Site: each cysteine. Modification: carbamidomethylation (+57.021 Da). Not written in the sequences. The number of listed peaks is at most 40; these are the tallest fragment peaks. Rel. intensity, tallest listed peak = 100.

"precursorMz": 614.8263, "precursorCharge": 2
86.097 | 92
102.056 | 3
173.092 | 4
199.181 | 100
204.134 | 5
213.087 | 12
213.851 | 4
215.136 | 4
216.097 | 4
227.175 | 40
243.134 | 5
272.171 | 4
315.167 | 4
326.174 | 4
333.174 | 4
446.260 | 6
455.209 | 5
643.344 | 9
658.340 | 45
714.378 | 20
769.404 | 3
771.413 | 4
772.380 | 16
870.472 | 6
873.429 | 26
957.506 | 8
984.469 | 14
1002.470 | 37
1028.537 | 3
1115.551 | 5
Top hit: LIETNPDLEGK
Estimated probability: 99%
Mods: none
Chemical formula: C53H89N13O20
Precursor mass error: +2.7 ppm
Share of listed intensity explained: 85%
Cleavages seen: 8 of 10
Source protein: Sugar ABC transporter substrate-binding protein (F6W70_13475, A0AAD3ZYE5)
Residues whose order the peaks leave open: P6-D7, G10-K11
Peaks accounted for:
86.097 | 92 <imm(L/I)>
102.056 | 3 <imm(E)>
173.092 | 4 <unknown>
199.181 | 100 <a2+>
204.134 | 5 <y2+>
213.087 | 12 <PD internal>
213.851 | 4 <unknown>
215.136 | 4 <unknown>
216.097 | 4 <TN internal>
227.175 | 40 <b2+>
243.134 | 5 <IE internal>
272.171 | 4 <unknown>
315.167 | 4 <y3-H2O+>
326.174 | 4 <unknown>
333.174 | 4 <y3+>
446.260 | 6 <y4+>
455.209 | 5 <PDLE internal>
643.344 | 9 <unknown>
658.340 | 45 <y6+>
714.378 | 20 <unknown>
769.404 | 3 <unknown>
771.413 | 4 <unknown>
772.380 | 16 <y7+>
870.472 | 6 <unknown>
873.429 | 26 <y8+>
957.506 | 8 <unknown>
984.469 | 14 <y9-H2O+>
1002.470 | 37 <y9+>
1028.537 | 3 <unknown>
1115.551 | 5 <y10+>

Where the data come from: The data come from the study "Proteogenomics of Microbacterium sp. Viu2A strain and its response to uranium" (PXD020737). The sample comes from Microbacterium sp. Proteins separated briefly by SDS-PAGE, excised as polyacrylamide bands, trypsin-digested; peptides analysed by nanoLC-MS/MS on a Q Exactive HF with a 180-min gradient. Proteolytic enzyme: trypsin. Acquisition instrument: Q Exactive HF.